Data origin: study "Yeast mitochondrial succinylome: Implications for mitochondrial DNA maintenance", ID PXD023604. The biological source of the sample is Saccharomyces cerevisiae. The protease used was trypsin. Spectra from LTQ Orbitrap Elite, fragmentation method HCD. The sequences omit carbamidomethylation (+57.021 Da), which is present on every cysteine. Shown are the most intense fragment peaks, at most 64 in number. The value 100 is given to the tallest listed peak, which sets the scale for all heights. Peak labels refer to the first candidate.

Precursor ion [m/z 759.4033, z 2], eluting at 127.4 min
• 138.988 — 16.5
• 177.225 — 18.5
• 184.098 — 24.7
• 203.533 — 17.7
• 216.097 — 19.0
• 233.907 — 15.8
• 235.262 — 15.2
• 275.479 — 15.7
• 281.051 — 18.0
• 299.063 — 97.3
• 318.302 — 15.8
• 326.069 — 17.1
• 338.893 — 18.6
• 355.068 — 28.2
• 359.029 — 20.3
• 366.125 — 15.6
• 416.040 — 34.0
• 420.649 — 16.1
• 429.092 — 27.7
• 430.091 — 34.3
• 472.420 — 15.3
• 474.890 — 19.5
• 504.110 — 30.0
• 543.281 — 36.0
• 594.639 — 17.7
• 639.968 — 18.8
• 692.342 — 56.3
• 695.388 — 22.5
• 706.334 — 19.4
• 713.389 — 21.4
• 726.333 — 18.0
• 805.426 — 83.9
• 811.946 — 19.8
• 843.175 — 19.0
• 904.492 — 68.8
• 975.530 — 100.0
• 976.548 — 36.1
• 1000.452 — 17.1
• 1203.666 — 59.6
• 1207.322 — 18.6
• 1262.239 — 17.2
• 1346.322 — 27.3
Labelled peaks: 692.342 = y6, 805.426 = y7 +L, 904.492 = y8 +V, 975.530 = y9 +A, 216.097 = b3 +GAS, 543.281 = b5 +VK[Succinyl], 713.389 = b7 +AV
Candidate sequences:
1) GASVK[Succinyl]AVLAELM[Oxidation]GR (good)
Mods: succinylation on K5 and oxidation on M12; Formula: C64H112N18O22S; Theoretical neutral mass: 1516.7919 Da; Precursor error: +0.1 ppm; Cleavages seen: 5 of 13; From protein: Pyruvate dehydrogenase E1 component subunit alpha, mitochondrial (PDA1, P16387); Position in protein: 148-161; Neutral mass: 1516.792 Da; Order not shown by the fragments: G1-S3, V4-K5, A9-R14